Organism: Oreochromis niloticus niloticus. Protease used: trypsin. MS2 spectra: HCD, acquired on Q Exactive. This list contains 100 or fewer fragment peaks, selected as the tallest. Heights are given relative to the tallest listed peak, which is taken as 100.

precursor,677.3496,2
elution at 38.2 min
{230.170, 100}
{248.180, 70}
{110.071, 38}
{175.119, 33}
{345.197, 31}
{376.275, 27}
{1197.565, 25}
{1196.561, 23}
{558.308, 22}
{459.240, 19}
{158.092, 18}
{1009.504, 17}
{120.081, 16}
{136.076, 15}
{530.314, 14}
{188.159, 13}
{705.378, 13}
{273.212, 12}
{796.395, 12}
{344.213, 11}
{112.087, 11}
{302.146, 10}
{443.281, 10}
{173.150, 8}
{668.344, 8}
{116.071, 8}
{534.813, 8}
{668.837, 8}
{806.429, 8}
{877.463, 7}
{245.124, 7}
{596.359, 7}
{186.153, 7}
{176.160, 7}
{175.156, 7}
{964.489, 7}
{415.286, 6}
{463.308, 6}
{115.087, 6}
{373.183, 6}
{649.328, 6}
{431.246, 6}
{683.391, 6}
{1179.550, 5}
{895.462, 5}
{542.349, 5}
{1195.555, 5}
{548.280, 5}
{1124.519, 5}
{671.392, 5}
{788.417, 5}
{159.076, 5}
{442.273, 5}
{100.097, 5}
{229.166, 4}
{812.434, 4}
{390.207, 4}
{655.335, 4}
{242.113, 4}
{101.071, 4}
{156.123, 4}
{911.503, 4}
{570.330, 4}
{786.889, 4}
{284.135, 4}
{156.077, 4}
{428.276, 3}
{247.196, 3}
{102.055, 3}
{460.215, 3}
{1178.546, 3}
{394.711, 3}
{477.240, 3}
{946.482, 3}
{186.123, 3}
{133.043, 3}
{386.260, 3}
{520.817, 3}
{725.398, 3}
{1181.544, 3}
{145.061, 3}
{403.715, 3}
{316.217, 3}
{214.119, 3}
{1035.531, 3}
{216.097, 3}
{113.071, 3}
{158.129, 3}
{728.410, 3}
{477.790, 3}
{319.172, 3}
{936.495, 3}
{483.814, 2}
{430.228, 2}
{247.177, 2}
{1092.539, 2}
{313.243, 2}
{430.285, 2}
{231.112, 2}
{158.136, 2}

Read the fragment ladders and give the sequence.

The precursor at m/z 677.3496, charge 2+, has a neutral mass of 1352.685 Da.

Reading from the C-terminal end, the y series starts at water plus a proton (19.018):
y1 175.119: +156.101 = R
y3 319.172: +144.053 = a mass that would fit G + S
y4 390.207: +71.035 = A
y5 477.240: +87.033 = S
y6 548.280: +71.040 = A
y7 649.328: +101.048 = T
y8 796.395: +147.067 = F
y9 895.462: +99.067 = V
y10 1009.504: +114.042 = N
Spacing between the final y ion and MH+: 344.19 = D with the terminal +229.16

b ions in order from the N-terminus, measured from a proton (1.007):
b1 345.197: +344.190 = D with the terminal +229.16
b2 459.240: +114.043 = N
b3 558.308: +99.068 = V
b4 705.378: +147.070 = F
b5 806.429: +101.051 = T
b6 877.463: +71.034 = A
b7 964.489: +87.026 = S
b8 1035.531: +71.042 = A
b9 1092.539: +57.008 = G
Last b ion to MH+ minus water: 243.14 = a mass that would fit R + S

Joining the ladders at b 1092.539 and y 175.119: 87.04 = S

Peptide match (tmt)-DNVFTASAGSR; calc. mass 1352.689 Da.

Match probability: 0.99
Ions assigned: {"175.119": "y1+", "319.172": "y3+", "390.207": "y4+", "477.240": "y5+", "548.280": "y6+", "649.328": "y7+", "796.395": "y8+", "895.462": "y9+", "1009.504": "y10+", "345.197": "b1+", "459.240": "b2+", "558.308": "b3+", "705.378": "b4+", "806.429": "b5+", "877.463": "b6+", "964.489": "b7+", "1035.531": "b8+", "1092.539": "b9+", "158.092": "y1-NH3+", "245.124": "y2-NH3+", "302.146": "y3-NH3+", "373.183": "y4-NH3+", "460.215": "y5-NH3+", "788.417": "b5-H2O+", "946.482": "b7-H2O+", "431.246": "a2+", "530.314": "a3+", "936.495": "a7+", "668.344": "prec-H2O++", "668.837": "prec-NH3++", "216.097": "SAG internal", "112.087": "imm R-NH3", "120.081": "imm F", "230.170": "intact tag"}